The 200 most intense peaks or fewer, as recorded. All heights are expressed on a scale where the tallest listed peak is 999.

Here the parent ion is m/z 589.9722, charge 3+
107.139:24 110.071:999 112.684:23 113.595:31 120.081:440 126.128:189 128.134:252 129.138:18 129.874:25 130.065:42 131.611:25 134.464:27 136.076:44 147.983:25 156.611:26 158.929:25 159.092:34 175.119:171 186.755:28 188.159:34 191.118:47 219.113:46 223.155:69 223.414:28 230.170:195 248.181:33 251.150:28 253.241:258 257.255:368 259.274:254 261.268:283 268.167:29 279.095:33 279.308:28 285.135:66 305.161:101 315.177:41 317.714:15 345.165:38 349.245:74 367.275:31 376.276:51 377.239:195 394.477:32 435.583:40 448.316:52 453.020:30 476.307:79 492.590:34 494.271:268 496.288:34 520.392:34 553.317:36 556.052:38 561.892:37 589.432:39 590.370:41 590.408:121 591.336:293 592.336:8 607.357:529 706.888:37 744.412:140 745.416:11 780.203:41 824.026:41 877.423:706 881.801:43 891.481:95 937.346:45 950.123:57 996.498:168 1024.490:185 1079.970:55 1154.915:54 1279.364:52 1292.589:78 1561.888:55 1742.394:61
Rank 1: (+229.16)-FVDNGDFHITAFR (prob. 0.99)
Mods: a TMT 6/10/11-plex tag on the N-terminus; Elemental formula: C79[13C]4H119N20[15N]O22; Error: +0.3 ppm; Explained intensity: 61%; Bonds covered: 7 of 12; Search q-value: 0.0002; Source protein: Switch-associated protein 70 (MGAL_10B037953, A0A8B6D599); Organism: Mytilus galloprovincialis; Residues whose order the peaks leave open: D3-D6, T10-F12
Ions assigned:
175.12: y1
494.27: y4
607.36: y5
744.41: y6
891.48: y7
1292.59: y11
377.24: b1
476.31: b2
877.42: b6
1024.49: b7
305.16: y2-NH3
349.25: a1
448.32: a2
996.50: a7
191.12: int. AF-CO
219.11: int. AF
223.16: int. HI-CO
251.15: int. HI
285.14: int. FH
110.07: imm(H)
120.08: imm(F)
230.17: tag ion
126.13: tag reporter
128.13: tag reporter
129.14: tag reporter
745.42: y6+i

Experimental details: The sample comes from Mytilus galloprovincialis. Sample conditions: run type: fraction series; material: gills; mixed conditions: control, solvent control (acetone) and TDCPP 10 µg/L at 7 and 28 days; extract: high pH reversed-phase peptide fraction; fraction: fraction 7. Peptides were produced with trypsin as the protease. Spectra were acquired on LTQ Orbitrap Elite.